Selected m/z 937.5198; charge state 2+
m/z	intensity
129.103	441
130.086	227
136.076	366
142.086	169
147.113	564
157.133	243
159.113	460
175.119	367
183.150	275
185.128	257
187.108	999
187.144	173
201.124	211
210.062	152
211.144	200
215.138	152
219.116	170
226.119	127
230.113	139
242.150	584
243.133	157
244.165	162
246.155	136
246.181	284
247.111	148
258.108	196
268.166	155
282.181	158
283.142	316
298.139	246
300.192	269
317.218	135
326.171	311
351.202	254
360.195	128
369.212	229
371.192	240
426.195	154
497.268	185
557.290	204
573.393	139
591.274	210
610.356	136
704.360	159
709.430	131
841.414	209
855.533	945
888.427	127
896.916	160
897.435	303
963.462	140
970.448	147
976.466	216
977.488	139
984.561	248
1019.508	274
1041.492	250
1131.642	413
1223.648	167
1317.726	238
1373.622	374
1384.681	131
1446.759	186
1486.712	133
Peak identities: y1 +K = 147.11, y2 +V = 246.18, y5 +TLI = 573.39, y8 +PGQ = 855.53, y9 +E = 984.56, y10 +F = 1131.64, y11 +K[+58.0055] = 1317.73, y12 +E = 1446.76, b2 +SV = 187.11, b3 +L = 300.19, b5 +QE = 557.29, b8 +K[+58.0055]FE = 1019.51, y1-18 = 129.10, y1-17 = 130.09, b3-18 = 282.18, b12-18 = 1384.68, a2 = 159.11, internal PGQ = 283.14, internal LQE = 371.19, internal PGQTL = 497.27, internal QEK[+58.0055]F = 591.27, internal PGQTLI = 610.36
Peptide matches: {"SVLQEK[+58.0055]FEPGQTLIVK": "75%"}
Observed mass: 1873.025 Da

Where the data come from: Organisms in this study: Caenorhabditis elegans and Homo sapiens. The peptides come from proteins digested with trypsin. The mass spectrometer used was Q Exactive HF, with HCD as the fragmentation method.